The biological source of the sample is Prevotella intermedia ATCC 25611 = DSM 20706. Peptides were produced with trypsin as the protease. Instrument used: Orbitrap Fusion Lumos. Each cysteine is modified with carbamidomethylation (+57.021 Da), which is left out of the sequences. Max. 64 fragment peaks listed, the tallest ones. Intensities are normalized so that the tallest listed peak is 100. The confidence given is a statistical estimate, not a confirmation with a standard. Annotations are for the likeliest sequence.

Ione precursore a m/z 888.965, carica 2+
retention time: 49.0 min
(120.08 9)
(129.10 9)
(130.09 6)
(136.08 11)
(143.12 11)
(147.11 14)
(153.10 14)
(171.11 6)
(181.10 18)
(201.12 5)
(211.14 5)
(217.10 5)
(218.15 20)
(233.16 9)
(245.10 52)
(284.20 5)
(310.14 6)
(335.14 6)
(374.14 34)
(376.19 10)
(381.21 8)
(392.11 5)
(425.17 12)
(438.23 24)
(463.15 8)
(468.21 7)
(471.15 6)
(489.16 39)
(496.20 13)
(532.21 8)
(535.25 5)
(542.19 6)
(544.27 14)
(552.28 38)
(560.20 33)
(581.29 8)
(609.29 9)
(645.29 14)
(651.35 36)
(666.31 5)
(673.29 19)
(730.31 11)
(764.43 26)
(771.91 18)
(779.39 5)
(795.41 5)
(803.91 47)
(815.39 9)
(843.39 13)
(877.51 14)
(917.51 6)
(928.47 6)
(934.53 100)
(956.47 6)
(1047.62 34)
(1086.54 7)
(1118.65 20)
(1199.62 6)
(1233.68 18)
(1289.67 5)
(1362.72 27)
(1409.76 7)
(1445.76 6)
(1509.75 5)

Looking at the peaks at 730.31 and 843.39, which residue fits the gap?
Measured gap 113.08 versus residue mass 113.08: a match to leucine or isoleucine (L/I).

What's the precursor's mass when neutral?
Neutral mass = 2 × (m/z − 1.00728) = 1775.915 Da.

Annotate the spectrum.
y1+ +K at 147.11; y2+ +A at 218.15; y3+ +Y at 381.21; y4+ +G at 438.23; y5+ +N at 552.28; y6+ +V at 651.35; y7+ +I at 764.43; y8+ +L at 877.51; y9+ +G at 934.53; y10+ +I at 1047.62; y11+ +A at 1118.65; y12+ +D at 1233.68; y13+ +E at 1362.72; y14+ +M(ox) at 1509.75; y15++ +P at 803.91; b2+ +GI at 171.11; b7+ at 730.31; b8+ +I at 843.39; y1-H2O+ at 129.10; y1-NH3+ at 130.09; y2-NH3+ at 201.12; y5-NH3+ at 535.25; y9-NH3+ at 917.51; y14-CH4SO+ at 1445.76; y15-CH4SO++ at 771.91; b2-H2O+ at 153.10; b7-CH4SO+ at 666.31; b8-CH4SO+ at 779.39; a2+ at 143.12; a8+ at 815.39; internal IP at 211.14; internal PM(ox)-CO at 217.10; internal PM(ox) at 245.10; internal IGL at 284.20; internal NGY at 335.14; internal PM(ox)E at 374.14; internal M(ox)ED at 392.11; internal M(ox)EDA at 463.15; internal PM(ox)ED at 489.16; internal PM(ox)EDA at 560.20; internal PM(ox)EDAI at 673.29; imm Y at 136.08

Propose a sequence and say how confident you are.
GIPM(ox)EDAIGLIVNGYAK
Confidence: 99%